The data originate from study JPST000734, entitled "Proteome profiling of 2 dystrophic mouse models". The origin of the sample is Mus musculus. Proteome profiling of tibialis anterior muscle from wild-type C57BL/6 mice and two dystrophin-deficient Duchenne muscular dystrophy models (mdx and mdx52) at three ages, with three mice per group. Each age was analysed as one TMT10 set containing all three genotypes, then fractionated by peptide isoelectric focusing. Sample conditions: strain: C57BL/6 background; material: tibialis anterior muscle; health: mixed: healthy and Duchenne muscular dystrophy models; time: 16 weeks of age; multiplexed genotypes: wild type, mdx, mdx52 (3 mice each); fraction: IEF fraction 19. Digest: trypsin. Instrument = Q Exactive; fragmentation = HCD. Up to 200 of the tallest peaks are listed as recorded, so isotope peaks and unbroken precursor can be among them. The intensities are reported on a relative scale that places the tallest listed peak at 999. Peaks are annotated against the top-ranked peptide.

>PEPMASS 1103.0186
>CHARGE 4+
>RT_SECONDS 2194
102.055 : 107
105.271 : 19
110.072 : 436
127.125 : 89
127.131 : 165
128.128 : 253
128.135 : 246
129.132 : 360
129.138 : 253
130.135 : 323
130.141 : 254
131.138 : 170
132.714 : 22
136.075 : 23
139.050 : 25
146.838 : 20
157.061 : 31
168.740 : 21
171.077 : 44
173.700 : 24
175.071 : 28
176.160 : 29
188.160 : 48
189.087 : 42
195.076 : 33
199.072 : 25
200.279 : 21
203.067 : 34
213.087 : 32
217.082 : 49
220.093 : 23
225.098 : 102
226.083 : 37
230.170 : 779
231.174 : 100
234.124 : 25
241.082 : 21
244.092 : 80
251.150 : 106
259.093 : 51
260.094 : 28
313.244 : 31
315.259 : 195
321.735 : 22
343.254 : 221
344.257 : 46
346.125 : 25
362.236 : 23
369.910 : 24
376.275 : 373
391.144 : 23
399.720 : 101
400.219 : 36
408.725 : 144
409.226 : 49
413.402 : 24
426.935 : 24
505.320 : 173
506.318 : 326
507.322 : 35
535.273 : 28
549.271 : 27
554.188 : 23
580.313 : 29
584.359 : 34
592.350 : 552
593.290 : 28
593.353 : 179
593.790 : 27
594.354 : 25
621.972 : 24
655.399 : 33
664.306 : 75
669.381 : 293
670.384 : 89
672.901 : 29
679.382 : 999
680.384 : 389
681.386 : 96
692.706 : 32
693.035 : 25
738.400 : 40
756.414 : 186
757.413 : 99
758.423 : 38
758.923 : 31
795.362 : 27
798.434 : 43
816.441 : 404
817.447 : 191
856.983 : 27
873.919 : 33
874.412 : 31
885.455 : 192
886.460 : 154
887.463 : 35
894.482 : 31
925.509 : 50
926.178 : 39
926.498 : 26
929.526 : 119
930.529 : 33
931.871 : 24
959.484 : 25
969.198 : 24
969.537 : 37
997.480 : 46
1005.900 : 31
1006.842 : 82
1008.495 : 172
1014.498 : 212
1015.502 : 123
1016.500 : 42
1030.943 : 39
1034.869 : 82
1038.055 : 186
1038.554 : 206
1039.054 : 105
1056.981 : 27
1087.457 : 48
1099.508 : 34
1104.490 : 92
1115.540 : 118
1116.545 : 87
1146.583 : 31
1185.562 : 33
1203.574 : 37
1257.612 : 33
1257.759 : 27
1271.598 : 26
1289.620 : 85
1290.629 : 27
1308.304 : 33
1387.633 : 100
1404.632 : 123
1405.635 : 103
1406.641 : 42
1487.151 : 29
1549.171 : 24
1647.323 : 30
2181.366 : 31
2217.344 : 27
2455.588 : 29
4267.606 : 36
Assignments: E immonium (102.055) | H immonium (110.072) | reporter (127.125) | reporter (127.131) | reporter (128.128) | reporter (128.135) | reporter (129.132) | reporter (129.138) | reporter (130.135) | reporter (130.141) | reporter (131.138) | Y immonium (136.075) | internal-SS-H2O (157.061) | internal-TS-H2O (171.077) | internal-SS (175.071) | internal-TS (189.087) | internal-SE-H2O (199.072) | internal-SD (203.067) | internal-SE (217.082) | internal-HS (225.098) | whole tag (230.170) | whole tag isotope (231.174) | internal-EE-H2O (241.082) | internal-DQ (244.092) | internal-LH (251.150) | internal-EE (259.093) | a_1 (315.259) | b_1 (343.254) | b_1 isotope (344.257) | internal-SEE (346.125) | y_1 (376.275) | internal-TSSD (391.144) | y_5-H2O++ (399.720) | y_5-H2O++ isotope (400.219) | y_5++ (408.725) | y_5++ isotope (409.226) | y_2 (505.320) | b_2 (506.318) | b_2 isotope (507.322) | y_8++ (580.313) | internal-EPK(+229.16) (584.359) | y_3 (592.350) | y_3 isotope (593.353) | y_3 2nd isotope (594.354) | internal-PK(+229.16)EA (655.399) | b_3 (669.381) | b_3 isotope (670.384) | y_4 (679.382) | y_4 isotope (680.384) | y_4 2nd isotope (681.386) | b_4-H2O (738.400) | b_4 (756.414) | b_4 isotope (757.413) | y_5-H2O (798.434) | y_5 (816.441) | y_5 isotope (817.447) | b_5 (885.455) | b_5 isotope (886.460) | b_5 2nd isotope (887.463) | y_6 (929.526) | y_6 isotope (930.529) | b_6 (1014.498) | b_6 isotope (1015.502) | b_6 2nd isotope (1016.500) | y_15++ (1038.055) | y_15++ isotope (1038.554) | y_15++ 2nd isotope (1039.054) | b_7 (1115.540) | b_7 isotope (1116.545) | b_9-H2O (1271.598) | b_9 (1289.620) | b_9 isotope (1290.629) | b_10 (1404.632) | b_10 isotope (1405.635) | b_10 2nd isotope (1406.641)
Match: (+229.16)-IYYSEETSSDQGNEDEEEPK(+229.16)EASSSTELHSSEK(+229.16)
Posterior probability: 0.99
PTMs: a TMT 6/10/11-plex tag on the N-terminus, a TMT 6/10/11-plex tag on K20 and a TMT 6/10/11-plex tag on K33; Monoisotopic mass: 4408.0446 Da; Share of listed intensity explained: 82%; Backbone bonds with an ion: 17 of 32; Taxon: Mus musculus; Residues whose order the peaks leave open: Q11-E18, P19-S25, T26-E27